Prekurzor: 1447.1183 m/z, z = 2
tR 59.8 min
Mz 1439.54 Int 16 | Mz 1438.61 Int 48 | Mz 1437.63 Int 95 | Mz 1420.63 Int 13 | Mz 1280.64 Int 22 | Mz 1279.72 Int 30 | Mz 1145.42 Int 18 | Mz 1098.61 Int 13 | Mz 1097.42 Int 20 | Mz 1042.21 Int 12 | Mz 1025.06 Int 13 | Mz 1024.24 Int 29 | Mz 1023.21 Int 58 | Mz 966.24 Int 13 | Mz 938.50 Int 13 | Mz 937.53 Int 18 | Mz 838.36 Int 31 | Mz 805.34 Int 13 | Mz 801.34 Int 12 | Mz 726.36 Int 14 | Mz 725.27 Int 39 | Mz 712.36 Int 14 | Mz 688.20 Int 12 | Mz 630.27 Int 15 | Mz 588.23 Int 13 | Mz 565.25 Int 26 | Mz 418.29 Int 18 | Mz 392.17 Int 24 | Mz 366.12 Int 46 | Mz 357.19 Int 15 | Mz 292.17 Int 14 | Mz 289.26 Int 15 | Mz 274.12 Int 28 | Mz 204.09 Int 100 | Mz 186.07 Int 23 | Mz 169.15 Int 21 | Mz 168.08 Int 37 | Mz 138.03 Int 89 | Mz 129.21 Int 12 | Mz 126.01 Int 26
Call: IYDPVC[+57.0215]GTDGNTYPNEC[+57.0215]VLC[+57.0215]FENR, probability 99%
Mods: carbamidomethylation on C6, carbamidomethylation on C17 and carbamidomethylation on C20; Molecular formula: C122H181N33O43S3; Share of listed intensity explained: 35%; Bonds covered: 12 of 23; Taxon: Homo sapiens; Measured neutral mass: 2892.222 Da; Residues whose order the peaks leave open: I1-D3, P4-V5, C6-G7, T8-T12, P14-E16, N23-R24
Peak identities:
289.26  y2
418.29  y3
565.25  y4
725.27  y5
838.36  y6
937.53  y7
1097.42  y8
1437.63  y11
801.34  y12^2+
392.17  b3
588.23  b5
805.34  b7
1420.63  y11-NH3
726.36  y5 isotope
938.50  y7 isotope
1098.61  y8 isotope

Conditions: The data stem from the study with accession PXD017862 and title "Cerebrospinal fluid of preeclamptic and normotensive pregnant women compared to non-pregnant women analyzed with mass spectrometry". The biological source of the sample is Homo sapiens. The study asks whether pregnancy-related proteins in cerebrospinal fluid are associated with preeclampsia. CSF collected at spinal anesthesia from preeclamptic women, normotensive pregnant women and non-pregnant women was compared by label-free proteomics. The sample: material: cerebrospinal fluid; clinical group: preeclampsia. The protease used was trypsin. For these measurements the instrument was Orbitrap Fusion Lumos. Fragment masses are of low resolution, good to about 0.5 m/z.